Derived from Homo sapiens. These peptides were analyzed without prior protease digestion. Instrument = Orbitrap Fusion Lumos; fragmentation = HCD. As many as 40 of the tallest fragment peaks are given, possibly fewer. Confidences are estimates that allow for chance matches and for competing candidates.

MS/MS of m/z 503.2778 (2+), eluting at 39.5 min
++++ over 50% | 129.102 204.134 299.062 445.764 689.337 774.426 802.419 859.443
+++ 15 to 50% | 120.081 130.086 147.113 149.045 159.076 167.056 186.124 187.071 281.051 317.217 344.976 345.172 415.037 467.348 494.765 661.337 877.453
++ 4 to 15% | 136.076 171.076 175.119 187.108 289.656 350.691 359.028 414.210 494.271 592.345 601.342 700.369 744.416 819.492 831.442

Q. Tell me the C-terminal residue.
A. Lysine, written K.

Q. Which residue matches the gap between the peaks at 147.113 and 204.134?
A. The spacing comes out at 57.021. That corresponds to glycine (G), residue mass 57.021.

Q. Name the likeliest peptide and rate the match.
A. DAARFQIGK
Confidence in the match: confident

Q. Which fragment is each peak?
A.
120.081: Imm-F
129.102: y1-H2O
130.086: y1-NH3
147.113: y1
159.076: a2
186.124: y2-H2O
187.071: b2
187.108: y2-NH3
204.134: y2
317.217: y3
345.172: b6^2+
414.210: b4
445.764: y8^2+
494.271: precursor-H2O^2+
494.765: precursor-NH3^2+
592.345: y5
661.337: a6
689.337: b6
774.426: a7
802.419: b7
831.442: a8
859.443: b8

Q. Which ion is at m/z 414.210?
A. Assignment for m/z 414.210: b4, i.e. the first 4 residues (DAAR), charge 1+.

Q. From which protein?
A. Probable ATP-dependent RNA helicase DDX52 (DDX52, Q9Y2R4), residues 24 to 32.

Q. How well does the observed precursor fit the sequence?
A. theoretical_mz=503.2774; error=+0.7 ppm.

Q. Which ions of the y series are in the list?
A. y1, y2, y3, y5 and y8.